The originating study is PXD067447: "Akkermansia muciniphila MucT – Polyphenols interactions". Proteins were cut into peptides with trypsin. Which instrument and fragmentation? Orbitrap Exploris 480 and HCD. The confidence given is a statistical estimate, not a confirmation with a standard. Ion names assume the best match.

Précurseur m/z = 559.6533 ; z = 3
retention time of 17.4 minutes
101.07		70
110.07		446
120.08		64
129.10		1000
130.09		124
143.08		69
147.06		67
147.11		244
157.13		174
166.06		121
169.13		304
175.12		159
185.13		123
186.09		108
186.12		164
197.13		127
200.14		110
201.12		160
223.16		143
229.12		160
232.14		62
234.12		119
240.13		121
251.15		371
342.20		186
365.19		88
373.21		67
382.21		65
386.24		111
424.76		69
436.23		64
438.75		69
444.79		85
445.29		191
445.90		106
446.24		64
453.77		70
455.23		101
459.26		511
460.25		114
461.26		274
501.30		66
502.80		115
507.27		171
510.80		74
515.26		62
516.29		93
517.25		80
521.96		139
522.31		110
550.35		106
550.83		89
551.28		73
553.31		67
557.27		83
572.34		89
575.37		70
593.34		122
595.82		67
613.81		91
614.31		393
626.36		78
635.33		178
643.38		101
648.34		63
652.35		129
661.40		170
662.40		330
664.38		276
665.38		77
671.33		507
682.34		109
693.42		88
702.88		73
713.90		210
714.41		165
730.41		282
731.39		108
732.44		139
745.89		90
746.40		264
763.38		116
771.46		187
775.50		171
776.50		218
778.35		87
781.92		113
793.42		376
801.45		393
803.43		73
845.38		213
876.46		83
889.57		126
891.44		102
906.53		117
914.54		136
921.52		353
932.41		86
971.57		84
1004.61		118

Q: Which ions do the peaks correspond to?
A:
| m/z | ion |
|---|---|
| 147.11 | y1 |
| 459.26 | y4 |
| 572.34 | y5 |
| 643.38 | y6 |
| 730.41 | y7 |
| 801.45 | y8 |
| 713.90 | y14^2+ |
| 521.96 | y15^3+ |
| 251.15 | b2 |
| 365.19 | b3 |
| 436.23 | b4 |
| 507.27 | b5 |
| 635.33 | b6 |
| 382.21 | b7^2+ |
| 438.75 | b8^2+ |
| 553.31 | b11^2+ |
| 129.10 | y1-H2O |
| 130.09 | y1-NH3 |
| 746.40 | b7-NH3 |
| 373.21 | b7-H2O^2+ |
| 223.16 | a2 |
| 101.07 | Q immonium |
| 110.07 | H immonium |

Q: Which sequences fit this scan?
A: LHNAAQKLASALPSQK, very strong